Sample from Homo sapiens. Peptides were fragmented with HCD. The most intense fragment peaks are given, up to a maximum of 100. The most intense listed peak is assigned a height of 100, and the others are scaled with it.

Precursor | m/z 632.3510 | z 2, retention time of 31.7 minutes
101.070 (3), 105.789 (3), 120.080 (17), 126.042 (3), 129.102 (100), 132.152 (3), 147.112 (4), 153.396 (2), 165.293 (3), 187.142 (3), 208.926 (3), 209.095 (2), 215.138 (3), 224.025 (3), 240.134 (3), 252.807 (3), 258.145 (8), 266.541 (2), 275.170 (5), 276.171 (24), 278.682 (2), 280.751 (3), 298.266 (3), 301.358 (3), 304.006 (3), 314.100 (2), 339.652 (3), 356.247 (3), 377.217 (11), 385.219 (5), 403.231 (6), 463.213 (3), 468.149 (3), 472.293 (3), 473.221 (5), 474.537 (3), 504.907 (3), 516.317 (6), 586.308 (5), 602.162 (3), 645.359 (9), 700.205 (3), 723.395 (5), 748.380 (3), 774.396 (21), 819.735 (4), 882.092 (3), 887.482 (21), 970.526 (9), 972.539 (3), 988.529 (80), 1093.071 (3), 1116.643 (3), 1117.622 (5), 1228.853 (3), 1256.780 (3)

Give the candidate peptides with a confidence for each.
- FKTIEELQQK (confident, 99%)

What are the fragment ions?
y1 147.11 | y2 275.17 | y3 403.23 | y4 516.32 | y5 645.36 | y6 774.40 | y7 887.48 | y8 988.53 | b2 276.17 | b3 377.22 | b6 748.38 | y1-18 129.10 | y2-17 258.15 | y3-18 385.22 | y8-18 970.53 | b4-18 472.29 | internal TI-28 187.14 | internal TI 215.14 | internal TIEE 473.22 | immonium Q 101.07 | immonium F 120.08

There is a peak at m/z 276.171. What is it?
The peak at m/z 276.171 belongs to b2, i.e. the first 2 residues (FK), charge 1+.